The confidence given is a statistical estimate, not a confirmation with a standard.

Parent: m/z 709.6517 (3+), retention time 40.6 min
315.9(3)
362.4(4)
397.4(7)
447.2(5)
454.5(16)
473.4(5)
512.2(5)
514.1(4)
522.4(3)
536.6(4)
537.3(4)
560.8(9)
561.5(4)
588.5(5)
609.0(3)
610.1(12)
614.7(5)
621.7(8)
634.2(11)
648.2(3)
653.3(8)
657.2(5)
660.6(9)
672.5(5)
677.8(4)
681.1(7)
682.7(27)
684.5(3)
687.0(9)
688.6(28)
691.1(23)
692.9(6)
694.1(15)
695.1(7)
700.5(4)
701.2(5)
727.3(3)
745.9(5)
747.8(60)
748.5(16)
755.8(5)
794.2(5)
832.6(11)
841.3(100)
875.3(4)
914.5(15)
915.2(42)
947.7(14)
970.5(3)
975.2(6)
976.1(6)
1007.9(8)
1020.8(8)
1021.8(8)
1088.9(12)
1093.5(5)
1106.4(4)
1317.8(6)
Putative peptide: LGEM(+15.99)WN(+0.98)NTAADDKQPYEK
P(correct): 55%
Close rivals: LGEM(+15.99)WNNTAADDKQ(+0.98)PYEK - 25%; LGEM(+15.99)WNN(+0.98)TAADDKQPYEK - 10%
Protein match: High mobility group protein B1 (HMGB1, P09429) | Taxon: Homo sapiens
Peak identities for the first candidate:
841.3 → y14++
747.8 → y13++
454.5 → y7++
914.5 → y15++
610.1 → y15+++
447.2 → b4
1093.5 → y9

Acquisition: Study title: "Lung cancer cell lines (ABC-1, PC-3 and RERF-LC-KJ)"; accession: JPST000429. Sample organism: Homo sapiens. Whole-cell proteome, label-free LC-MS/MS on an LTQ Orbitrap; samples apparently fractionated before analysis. Conditions of this sample: strain: PC-3; material: cells; health: lung adenocarcinoma. For digestion, trypsin was used. Instrument: LTQ Orbitrap (fragmentation by CID). Expect fragment mass errors of up to 0.5 m/z.